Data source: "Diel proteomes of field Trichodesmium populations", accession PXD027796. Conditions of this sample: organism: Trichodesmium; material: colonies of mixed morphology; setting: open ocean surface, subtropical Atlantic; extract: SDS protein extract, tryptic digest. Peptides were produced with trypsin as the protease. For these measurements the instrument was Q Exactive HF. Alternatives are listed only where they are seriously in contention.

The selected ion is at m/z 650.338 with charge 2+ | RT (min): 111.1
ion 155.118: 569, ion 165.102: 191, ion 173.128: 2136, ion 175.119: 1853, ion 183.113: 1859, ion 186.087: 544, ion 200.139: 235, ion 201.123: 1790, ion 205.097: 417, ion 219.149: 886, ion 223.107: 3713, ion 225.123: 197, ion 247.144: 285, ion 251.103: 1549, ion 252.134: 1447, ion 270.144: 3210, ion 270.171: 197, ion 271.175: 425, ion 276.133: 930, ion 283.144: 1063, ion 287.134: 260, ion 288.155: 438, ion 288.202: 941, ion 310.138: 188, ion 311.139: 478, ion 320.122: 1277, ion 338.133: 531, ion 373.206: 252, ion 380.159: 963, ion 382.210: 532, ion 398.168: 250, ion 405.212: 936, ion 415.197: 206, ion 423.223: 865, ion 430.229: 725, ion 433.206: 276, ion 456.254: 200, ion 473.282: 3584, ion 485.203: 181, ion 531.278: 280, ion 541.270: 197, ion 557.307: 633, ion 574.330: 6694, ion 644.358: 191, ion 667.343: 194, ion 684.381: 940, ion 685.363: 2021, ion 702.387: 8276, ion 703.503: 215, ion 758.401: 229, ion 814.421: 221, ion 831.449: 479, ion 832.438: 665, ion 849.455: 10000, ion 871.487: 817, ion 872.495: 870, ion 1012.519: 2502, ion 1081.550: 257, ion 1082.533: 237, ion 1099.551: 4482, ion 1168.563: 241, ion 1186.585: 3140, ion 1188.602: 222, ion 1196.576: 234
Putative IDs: {"LSSYFQTGQLR": "very strong"}
Chemical formula: C58H90N16O18 | Matched intensity: 85%
Interpreted peaks:
ion 155.118: 569 = ?, ion 165.102: 191 = ?, ion 173.128: 2136 = a2, ion 175.119: 1853 = y1, ion 183.113: 1859 = b2-H2O, ion 186.087: 544 = internal-GQ, ion 200.139: 235 = ?, ion 201.123: 1790 = b2, ion 205.097: 417 = ?, ion 219.149: 886 = ?, ion 223.107: 3713 = internal-SY-CO, ion 225.123: 197 = ?, ion 247.144: 285 = ?, ion 251.103: 1549 = internal-SY, ion 252.134: 1447 = ?, ion 270.144: 3210 = b3-H2O, ion 270.171: 197 = ?, ion 271.175: 425 = y2-NH3, ion 276.133: 930 = internal-FQ, ion 283.144: 1063 = internal-YF-CO, ion 287.134: 260 = internal-QTG, ion 288.155: 438 = b3, ion 288.202: 941 = y2, ion 310.138: 188 = ?, ion 311.139: 478 = internal-YF, ion 320.122: 1277 = internal-SSY-H2O, ion 338.133: 531 = internal-SSY, ion 373.206: 252 = ?, ion 380.159: 963 = internal-SYF-H2O, ion 382.210: 532 = ?, ion 398.168: 250 = internal-SYF, ion 405.212: 936 = ?, ion 415.197: 206 = ?, ion 423.223: 865 = ?, ion 430.229: 725 = ?, ion 433.206: 276 = b4-H2O, ion 456.254: 200 = y4-NH3, ion 473.282: 3584 = y4, ion 485.203: 181 = internal-SSYF, ion 531.278: 280 = ?, ion 541.270: 197 = y9-H2O++, ion 557.307: 633 = y5-NH3, ion 574.330: 6694 = y5, ion 644.358: 191 = ?, ion 667.343: 194 = ?, ion 684.381: 940 = y6-H2O, ion 685.363: 2021 = y6-NH3, ion 702.387: 8276 = y6, ion 703.503: 215 = ?, ion 758.401: 229 = ?, ion 814.421: 221 = ?, ion 831.449: 479 = y7-H2O, ion 832.438: 665 = ?, ion 849.455: 10000 = y7, ion 871.487: 817 = ?, ion 872.495: 870 = ?, ion 1012.519: 2502 = y8, ion 1081.550: 257 = y9-H2O, ion 1082.533: 237 = y9-NH3, ion 1099.551: 4482 = y9, ion 1168.563: 241 = y10-H2O, ion 1186.585: 3140 = y10, ion 1188.602: 222 = ?, ion 1196.576: 234 = ?